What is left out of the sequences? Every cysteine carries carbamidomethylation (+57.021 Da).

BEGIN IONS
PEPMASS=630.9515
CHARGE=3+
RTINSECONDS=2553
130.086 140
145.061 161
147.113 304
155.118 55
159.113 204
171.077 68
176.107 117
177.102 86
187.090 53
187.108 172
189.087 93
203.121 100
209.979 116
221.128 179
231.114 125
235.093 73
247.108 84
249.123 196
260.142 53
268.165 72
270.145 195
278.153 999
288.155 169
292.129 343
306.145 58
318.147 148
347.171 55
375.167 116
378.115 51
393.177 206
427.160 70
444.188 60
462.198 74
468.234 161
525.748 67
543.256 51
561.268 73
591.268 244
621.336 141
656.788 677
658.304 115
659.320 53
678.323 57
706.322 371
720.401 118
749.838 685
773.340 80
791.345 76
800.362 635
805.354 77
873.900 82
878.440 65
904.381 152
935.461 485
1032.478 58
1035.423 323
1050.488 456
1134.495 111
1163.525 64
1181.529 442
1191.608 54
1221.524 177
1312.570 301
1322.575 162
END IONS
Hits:
1. SGFTSVMMDGSLREDMK (0.99)
PTMs: none | Chemical formula: C77H127N21O28S3 | Monoisotopic mass: 1889.8322 Da | Mass error: +0.3 ppm | Matched intensity: 78% | Bond coverage: 13 of 16 | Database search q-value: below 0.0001 | Neutral mass: 1889.833 Da
Peak annotations: {"y1": 147.113, "y2": 278.153, "y5": 678.323, "y7": 878.440, "y8": 935.461, "y8 2+": 468.234, "y9": 1050.488, "y9 2+": 525.748, "y10": 1181.529, "y10 2+": 591.268, "y11": 1312.570, "y11 2+": 656.788, "y12 2+": 706.322, "y14 2+": 800.362, "y15 2+": 873.900, "b2": 145.061, "b3": 292.129, "b4": 393.177, "b14 2+": 749.838, "y1-NH3": 130.086, "y2-H2O": 260.142, "y9-H2O": 1032.478, "y10-H2O": 1163.525, "b4-H2O": 375.167, "b5-H2O": 462.198, "b6-H2O": 561.268, "int SV-CO": 159.113, "int TS-H2O": 171.077, "int SV": 187.108, "int TS": 189.087, "int VM-CO": 203.121, "int FT-CO": 221.128, "int VM": 231.114, "int FT": 249.123, "int TSV-H2O": 270.145, "int TSV": 288.155, "int GFT": 306.145, "int SVM": 318.147, "int MMD": 378.115}

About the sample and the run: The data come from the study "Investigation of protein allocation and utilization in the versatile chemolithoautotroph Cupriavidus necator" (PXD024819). This sample is of Cupriavidus necator H16 origin. The study asks how the chemolithoautotroph Cupriavidus necator H16 allocates its proteome across growth conditions. Cells were grown in chemostats limited by fructose, formate, succinate or ammonium, with the dilution (growth) rate raised stepwise from 0.05 to 0.25 per hour. Steady-state proteomes were quantified label-free and used to constrain a resource balance analysis model. Conditions of this sample: strain: H16 (DSM 428); genome: GCA_000009285.2; material: whole cells; setting: chemostat steady state; medium: minimal medium, ammonium limitation (fructose carbon source); dilution rate: 0.20 per hour. Enzyme used for proteolysis: trypsin. Data were collected with HCD fragmentation on Q Exactive HF.